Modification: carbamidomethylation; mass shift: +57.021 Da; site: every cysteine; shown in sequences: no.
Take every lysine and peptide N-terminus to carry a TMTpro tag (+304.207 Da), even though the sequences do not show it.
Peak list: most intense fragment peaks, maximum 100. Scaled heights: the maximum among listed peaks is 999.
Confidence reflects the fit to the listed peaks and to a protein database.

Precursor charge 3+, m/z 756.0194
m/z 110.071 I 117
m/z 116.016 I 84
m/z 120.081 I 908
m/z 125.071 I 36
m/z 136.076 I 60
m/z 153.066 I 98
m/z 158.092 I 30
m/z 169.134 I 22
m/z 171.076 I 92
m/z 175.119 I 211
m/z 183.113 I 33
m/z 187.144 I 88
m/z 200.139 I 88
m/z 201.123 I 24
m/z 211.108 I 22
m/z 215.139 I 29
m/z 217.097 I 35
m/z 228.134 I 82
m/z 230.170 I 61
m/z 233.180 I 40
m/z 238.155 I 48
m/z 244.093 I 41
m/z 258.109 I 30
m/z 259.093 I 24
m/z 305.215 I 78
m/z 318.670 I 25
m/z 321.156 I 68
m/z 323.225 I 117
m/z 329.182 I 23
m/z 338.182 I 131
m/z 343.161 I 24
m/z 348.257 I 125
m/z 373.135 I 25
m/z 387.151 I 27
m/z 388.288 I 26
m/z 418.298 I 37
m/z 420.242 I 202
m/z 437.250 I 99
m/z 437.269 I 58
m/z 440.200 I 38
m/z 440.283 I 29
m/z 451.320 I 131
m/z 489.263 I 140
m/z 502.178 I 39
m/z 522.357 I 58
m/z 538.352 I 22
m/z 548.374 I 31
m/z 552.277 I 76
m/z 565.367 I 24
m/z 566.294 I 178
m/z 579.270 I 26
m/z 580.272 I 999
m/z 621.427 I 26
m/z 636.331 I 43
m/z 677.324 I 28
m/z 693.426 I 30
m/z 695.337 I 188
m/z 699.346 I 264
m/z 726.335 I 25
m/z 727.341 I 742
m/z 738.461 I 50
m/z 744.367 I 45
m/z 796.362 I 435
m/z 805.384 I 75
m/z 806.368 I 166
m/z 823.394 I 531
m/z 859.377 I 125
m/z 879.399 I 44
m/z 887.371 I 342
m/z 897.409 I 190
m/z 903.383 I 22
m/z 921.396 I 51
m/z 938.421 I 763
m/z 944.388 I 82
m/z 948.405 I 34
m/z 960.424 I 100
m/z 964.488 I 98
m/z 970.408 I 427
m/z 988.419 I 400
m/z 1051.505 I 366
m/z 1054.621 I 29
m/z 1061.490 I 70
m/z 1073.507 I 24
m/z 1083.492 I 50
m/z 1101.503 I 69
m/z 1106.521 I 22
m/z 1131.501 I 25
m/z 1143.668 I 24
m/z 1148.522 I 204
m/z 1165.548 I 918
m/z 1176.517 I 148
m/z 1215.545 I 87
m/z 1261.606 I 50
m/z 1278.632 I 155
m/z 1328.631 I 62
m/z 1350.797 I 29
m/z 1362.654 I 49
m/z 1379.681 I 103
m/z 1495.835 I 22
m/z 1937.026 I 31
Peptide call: DCFCTINLDQEEVYR (prob. 99%)
Monoisotopic mass: 2265.0367 Da; Matched intensity: 76%; Bonds covered: 14 of 14; Protein match: Ras GTPase-activating protein 2 (Rasa2, Q63713); Position in protein: 60-74; Order not shown by the fragments: none
Interpreted peaks: Imm-F = 120.08 | Imm-Y = 136.08 | y_1-NH3 = 158.09 | y_1 = 175.12 | TI-CO internal = 187.14 | IN-CO internal = 200.14 | TI internal = 215.14 | IN internal = 228.13 | DQ internal = 244.09 | QE internal = 258.11 | EE internal = 259.09 | cleaved tag = 305.22 | y_2-NH3 = 321.16 | TIN internal = 329.18 | y_2 = 338.18 | NLD internal = 343.16 | DQE internal = 373.14 | QEE internal = 387.15 | b_1 = 420.24 | y_3 = 437.25 | DQEE internal = 502.18 | a_2 = 552.28 | y_4 = 566.29 | b_2 = 580.27 | y_5-H2O = 677.32 | y_5 = 695.34 | a_3 = 699.35 | b_3 = 727.34 | y_6-H2O = 805.38 | y_6-NH3 = 806.37 | y_6 = 823.39 | a_4 = 859.38 | b_4 = 887.37 | y_7-NH3 = 921.40 | y_7 = 938.42 | a_5 = 960.42 | b_5-H2O = 970.41 | b_5 = 988.42 | y_8 = 1051.51 | a_6 = 1073.51 | b_6-H2O = 1083.49 | b_6 = 1101.50 | y_9-NH3 = 1148.52 | y_9 = 1165.55 | b_7 = 1215.55 | y_10-NH3 = 1261.61 | y_10 = 1278.63 | b_8 = 1328.63 | y_11-NH3 = 1362.65 | y_11 = 1379.68

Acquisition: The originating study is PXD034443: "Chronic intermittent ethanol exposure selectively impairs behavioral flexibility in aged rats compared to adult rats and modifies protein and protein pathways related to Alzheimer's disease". organism=Rattus norvegicus. The sample: material: hippocampus; time: aged (70 weeks old at start); tmt mix: ethanol gavage and water gavage rats; fraction: 14. enzyme=trypsin. The peptides were measured on Q Exactive HF.